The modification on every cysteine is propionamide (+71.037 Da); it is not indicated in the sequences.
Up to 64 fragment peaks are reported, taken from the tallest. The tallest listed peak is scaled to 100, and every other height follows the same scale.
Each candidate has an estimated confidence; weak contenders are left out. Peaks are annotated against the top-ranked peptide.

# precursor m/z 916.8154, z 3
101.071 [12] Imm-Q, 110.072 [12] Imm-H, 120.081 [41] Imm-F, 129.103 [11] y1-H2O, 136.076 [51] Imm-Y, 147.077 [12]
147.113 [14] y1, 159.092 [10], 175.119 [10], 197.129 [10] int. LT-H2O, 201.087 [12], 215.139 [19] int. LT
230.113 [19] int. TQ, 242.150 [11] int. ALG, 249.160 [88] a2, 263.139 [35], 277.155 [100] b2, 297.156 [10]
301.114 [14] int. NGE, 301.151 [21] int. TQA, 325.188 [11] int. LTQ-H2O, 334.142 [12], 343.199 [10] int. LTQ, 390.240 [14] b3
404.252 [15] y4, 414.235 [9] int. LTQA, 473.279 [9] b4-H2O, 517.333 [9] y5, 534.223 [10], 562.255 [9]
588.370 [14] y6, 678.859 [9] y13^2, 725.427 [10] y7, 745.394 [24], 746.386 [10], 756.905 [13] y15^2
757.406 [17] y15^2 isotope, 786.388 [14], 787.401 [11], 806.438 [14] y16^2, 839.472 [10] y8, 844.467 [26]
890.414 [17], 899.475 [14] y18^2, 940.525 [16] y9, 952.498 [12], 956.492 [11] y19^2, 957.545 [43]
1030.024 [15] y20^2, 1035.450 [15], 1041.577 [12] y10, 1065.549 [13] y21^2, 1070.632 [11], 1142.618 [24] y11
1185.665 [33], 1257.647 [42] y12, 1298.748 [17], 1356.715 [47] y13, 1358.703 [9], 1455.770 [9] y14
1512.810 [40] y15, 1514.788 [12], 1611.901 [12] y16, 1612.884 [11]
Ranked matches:
1. LYLTQAFNGEVGVVDTTTNHALGSIK (near certain)
PTMs: none | Error: +4.1 ppm | Cleavages seen: 20 of 25 | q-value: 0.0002 | Observed mass: 2747.424 Da | Order not fixed by the main ion series: L1-Y2, T4-Q5, G9-E10, G23-I25
Likely interfering peptide: AEFGEIDILVNNAGITR (2+), giving y1 175.12, b2 201.09, b5 534.22, y7 745.39, y8 844.47, y9 957.55, y10 1070.63, y11 1185.67, y12 1298.75

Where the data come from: The digestion used trypsin. Instrument | Q Exactive.